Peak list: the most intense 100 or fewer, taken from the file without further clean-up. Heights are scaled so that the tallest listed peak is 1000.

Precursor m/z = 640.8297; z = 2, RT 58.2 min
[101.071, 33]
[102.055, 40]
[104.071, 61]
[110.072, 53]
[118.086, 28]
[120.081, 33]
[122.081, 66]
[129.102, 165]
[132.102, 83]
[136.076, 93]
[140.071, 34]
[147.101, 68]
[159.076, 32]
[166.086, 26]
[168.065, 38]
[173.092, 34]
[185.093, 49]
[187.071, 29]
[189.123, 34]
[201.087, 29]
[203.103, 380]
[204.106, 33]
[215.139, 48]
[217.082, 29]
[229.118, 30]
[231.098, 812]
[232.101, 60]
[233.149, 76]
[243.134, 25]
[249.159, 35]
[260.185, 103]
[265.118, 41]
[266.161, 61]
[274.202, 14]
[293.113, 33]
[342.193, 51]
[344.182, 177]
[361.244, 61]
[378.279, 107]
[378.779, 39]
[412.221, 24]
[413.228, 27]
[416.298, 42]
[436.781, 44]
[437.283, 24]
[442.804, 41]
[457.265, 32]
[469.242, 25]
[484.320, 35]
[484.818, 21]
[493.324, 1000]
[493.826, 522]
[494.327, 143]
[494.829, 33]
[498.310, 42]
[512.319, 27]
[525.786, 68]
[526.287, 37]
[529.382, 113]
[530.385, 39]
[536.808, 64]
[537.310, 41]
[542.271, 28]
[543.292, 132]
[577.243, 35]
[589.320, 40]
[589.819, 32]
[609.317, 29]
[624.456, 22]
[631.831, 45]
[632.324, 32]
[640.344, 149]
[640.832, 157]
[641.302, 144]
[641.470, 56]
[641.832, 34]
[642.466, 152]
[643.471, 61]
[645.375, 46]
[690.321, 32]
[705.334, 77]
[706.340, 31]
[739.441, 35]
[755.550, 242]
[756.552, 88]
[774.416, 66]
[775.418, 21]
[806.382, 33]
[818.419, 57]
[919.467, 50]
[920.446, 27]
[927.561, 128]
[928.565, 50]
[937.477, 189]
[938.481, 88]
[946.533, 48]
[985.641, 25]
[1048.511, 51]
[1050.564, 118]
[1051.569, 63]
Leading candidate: TEIYEFHKTL (firm)
Mods: none | Molecular formula: C60H89N13O18 | Error: -0.0 ppm | Bond coverage: 8 of 9 | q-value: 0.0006 | Order not shown by the fragments: T1-E2
Peak identities:
mz,ion
231.098,b2
203.103,a2
937.477,y7
344.182,b3
640.832,parent++
1050.564,y8
136.076,imm Y
938.481,y7 iso1
132.102,y1
233.149,y2
525.786,y8++
774.416,y6
1051.569,y8 iso1
361.244,y3
232.101,b2 iso1
110.072,imm H
1048.511,b8
919.467,y7-H2O
215.139,y2-H2O
645.375,y5
631.831,parent-H2O++
498.310,y4
102.055,imm E
526.287,y8++ iso1
577.243,int YEFH
204.106,a2 iso1
120.081,imm F
632.324,parent-NH3++
542.271,int EFHK
920.446,y7-NH3
413.228,int FHK
469.242,y7++
775.418,y6 iso1

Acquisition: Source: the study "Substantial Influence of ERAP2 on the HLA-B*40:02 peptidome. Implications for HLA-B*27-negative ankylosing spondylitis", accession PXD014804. The sample was obtained from Homo sapiens. Experimental condition: strain: HMy2.C1R transfected with HLA-B*40:02; material: B lymphoblastoid cells; extract: HLA class I-bound peptides (W6/32 immunoaffinity, acid elution). Proteolytic digestion was not part of the sample preparation. The spectra come from Q Exactive, and fragmentation was by HCD.